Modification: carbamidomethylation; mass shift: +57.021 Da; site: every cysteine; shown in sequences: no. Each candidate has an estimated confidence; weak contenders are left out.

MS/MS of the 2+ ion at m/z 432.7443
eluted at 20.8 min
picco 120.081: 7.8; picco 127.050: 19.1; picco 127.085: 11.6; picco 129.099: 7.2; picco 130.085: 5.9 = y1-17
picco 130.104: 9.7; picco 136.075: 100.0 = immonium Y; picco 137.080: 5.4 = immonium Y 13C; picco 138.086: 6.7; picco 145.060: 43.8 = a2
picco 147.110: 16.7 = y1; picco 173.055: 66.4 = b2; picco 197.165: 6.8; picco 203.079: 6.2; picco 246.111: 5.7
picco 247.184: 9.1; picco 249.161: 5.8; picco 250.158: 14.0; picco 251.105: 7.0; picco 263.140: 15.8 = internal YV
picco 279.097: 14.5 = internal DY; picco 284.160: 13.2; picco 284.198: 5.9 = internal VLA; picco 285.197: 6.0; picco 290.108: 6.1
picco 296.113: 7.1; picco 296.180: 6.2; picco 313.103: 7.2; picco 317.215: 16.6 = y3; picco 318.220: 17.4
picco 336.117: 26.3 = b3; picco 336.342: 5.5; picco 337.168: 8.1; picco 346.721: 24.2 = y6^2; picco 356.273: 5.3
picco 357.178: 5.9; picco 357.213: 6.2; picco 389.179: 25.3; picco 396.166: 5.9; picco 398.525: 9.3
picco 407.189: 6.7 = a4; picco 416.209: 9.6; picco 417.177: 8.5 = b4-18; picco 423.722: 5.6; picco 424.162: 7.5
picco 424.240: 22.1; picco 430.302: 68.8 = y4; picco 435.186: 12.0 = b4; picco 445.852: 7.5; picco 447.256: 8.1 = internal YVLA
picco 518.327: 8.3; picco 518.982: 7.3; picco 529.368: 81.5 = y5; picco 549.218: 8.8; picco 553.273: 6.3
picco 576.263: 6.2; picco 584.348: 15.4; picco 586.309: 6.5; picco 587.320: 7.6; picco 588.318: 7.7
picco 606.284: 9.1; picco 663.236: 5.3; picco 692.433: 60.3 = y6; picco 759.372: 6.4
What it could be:
- GDYVLAVK 99%
Precursor mass error: -1.4 ppm
Share of listed intensity explained: 60%
Cleavages seen: 5 of 7
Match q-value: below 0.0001
Protein's organism: Homo sapiens
Neutral mass: 863.474 Da
Residues whose order the peaks leave open: G1-D2, A6-V7

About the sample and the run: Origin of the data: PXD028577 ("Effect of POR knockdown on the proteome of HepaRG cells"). Taxon: Homo sapiens. Recorded for this sample: strain: HepaRG; material: differentiated HepaRG cells. Protein cleavage by trypsin. Data acquired on 6550 iFunnel Q-TOF LC/MS.